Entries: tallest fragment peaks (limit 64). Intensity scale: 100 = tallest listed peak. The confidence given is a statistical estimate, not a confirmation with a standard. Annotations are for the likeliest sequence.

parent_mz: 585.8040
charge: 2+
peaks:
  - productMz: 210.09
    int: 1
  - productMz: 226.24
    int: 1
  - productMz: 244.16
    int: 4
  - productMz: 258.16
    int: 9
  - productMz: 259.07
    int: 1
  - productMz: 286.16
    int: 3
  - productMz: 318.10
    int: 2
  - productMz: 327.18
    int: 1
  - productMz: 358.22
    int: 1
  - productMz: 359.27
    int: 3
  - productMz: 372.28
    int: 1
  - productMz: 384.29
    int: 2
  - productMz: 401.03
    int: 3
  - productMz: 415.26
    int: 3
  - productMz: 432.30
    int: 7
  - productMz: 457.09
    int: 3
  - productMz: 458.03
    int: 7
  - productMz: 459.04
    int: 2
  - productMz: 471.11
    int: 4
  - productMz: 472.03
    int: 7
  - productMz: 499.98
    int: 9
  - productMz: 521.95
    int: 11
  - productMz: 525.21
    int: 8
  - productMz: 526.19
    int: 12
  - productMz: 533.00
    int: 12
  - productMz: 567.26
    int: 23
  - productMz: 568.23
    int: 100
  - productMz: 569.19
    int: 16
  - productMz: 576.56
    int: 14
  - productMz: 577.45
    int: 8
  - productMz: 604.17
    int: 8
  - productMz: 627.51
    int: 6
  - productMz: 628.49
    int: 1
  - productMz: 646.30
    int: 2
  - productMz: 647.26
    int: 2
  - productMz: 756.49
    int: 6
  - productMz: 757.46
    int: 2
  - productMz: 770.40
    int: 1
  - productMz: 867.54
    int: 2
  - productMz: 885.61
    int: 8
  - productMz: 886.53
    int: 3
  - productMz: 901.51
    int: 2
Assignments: 244.16 y2; 372.28 y3; 627.51 y6; 756.49 y7; 885.61 y8; 499.98 y9++; 286.16 b2; 415.26 b3; 867.54 y8-H2O; 526.19 b4-H2O; 258.16 a2; 576.56 parent-H2O++; 628.49 y6 iso1; 757.46 y7 iso1; 886.53 y8 iso1
Call: D[Carbamidomethyl]LEEGPTKPK (confidence 0.60); or [Carbamidomethyl]-DLEEGPTKPK (confidence 0.25)
Too few site-determining ions to place the modification firmly.
Protein match: Peptidyl-prolyl cis-trans isomerase (FPR3, P38911)

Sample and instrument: Organism of origin: Saccharomyces cerevisiae. The study asks whether the histone H3K4 methyltransferase complex SET1C/COMPASS interacts with and methylates the SWI/SNF remodeler subunit Snf2 in vivo. GFP-tagged Snf2 was affinity-purified with GFP nanobodies from wild-type and set1 deletion yeast strains (three biological replicates each, plus untagged controls), and co-purifying proteins and modifications were identified by LC-MS/MS. Recorded for this sample: material: Snf2-GFP affinity purification; extract: GFP nanobody pull-down, in-gel trypsin digest. Protease for the digest: trypsin. Instrument for these spectra: Orbitrap Fusion. Fragment m/z values are accurate only to about 0.5.